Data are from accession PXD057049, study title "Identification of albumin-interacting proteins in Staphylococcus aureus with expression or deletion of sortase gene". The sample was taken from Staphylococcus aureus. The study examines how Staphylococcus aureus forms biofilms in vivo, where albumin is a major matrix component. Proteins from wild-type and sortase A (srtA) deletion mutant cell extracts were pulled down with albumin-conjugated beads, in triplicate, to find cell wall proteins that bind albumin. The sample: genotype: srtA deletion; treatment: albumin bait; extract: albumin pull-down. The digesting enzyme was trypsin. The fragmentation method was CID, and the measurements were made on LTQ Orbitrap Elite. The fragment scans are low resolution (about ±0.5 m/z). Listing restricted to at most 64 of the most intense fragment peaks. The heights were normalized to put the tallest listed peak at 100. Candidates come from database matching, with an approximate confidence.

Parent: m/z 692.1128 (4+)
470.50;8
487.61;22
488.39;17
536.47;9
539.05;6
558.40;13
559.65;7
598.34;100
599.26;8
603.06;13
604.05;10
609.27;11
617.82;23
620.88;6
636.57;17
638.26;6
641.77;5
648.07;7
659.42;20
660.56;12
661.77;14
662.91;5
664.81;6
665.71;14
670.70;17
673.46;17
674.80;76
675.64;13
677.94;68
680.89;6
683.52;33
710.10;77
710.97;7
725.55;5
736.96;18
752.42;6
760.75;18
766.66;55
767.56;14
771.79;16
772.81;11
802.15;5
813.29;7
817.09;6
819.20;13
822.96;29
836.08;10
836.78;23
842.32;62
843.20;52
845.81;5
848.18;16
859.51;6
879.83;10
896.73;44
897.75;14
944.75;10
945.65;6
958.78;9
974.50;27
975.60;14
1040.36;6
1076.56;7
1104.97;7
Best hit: LGVRGDFNDPYITLKPEYEAAQIR
Probability: 99%
PTMs: none
Mass error: +1.3 ppm
Bond coverage: 11 of 23
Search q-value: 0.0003
Fragment assignments: 558.40 y5+ | 1076.56 y9+ | 603.06 y10++ +K | 659.42 y11++ +L | 710.10 y12++ +T | 766.66 y13++ +I | 848.18 y14++ +Y | 896.73 y15++ +P | 636.57 y16+++ +D | 598.34 b6+ | 859.51 b8+ +FN | 974.50 b9+ +D | 536.47 b10++ +P | 617.82 b11++ +Y | 958.78 b17++ | 736.96 b19+++ +YE | 674.80 b12++ or y17+++ | 599.26 b6+ M+1 | 975.60 b9+ M+1